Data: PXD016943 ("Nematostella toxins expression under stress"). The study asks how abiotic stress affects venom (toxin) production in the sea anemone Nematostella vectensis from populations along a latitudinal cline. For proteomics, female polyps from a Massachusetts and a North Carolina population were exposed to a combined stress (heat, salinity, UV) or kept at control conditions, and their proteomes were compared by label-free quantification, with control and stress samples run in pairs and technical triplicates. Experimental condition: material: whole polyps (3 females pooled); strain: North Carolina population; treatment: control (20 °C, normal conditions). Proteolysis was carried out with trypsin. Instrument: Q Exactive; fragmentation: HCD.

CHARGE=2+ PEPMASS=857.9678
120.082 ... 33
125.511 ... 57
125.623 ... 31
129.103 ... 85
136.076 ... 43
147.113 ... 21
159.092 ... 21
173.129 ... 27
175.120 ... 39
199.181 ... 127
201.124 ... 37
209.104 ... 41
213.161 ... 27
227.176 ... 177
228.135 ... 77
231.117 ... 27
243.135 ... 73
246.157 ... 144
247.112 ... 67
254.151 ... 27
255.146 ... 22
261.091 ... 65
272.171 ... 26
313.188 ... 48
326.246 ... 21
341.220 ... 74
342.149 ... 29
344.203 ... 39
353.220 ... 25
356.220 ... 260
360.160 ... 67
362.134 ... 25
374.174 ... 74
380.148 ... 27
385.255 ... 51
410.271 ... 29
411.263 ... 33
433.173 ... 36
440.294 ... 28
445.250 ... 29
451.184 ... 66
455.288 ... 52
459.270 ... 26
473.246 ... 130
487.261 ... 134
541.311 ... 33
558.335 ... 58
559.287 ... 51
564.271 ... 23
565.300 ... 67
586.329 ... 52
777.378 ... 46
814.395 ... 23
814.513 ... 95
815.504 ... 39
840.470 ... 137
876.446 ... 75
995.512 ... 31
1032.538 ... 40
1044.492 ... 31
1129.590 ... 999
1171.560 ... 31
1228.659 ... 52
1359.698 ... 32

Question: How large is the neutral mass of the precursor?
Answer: Subtract 1.00728 from the m/z and multiply the result by 2: 1713.921 Da.

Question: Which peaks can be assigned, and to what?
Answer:
175.120,y1
199.181,a2
227.176,b2
231.117,internal MV
243.135,internal LE
246.157,y2
254.151,internal VPG
261.091,internal EM
342.149,internal EMV-H2O
353.220,internal VPGV
356.220,b3
360.160,internal EMV
374.174,internal LEM
473.246,internal LEMV
487.261,b4
558.335,a5
565.300,y11++
586.329,b5
777.378,y7
876.446,y8
1032.538,y10
1129.590,y11
1228.659,y12
1359.698,y13

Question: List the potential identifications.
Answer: LLEMVPGVVSTEVDAR
Match probability: 0.90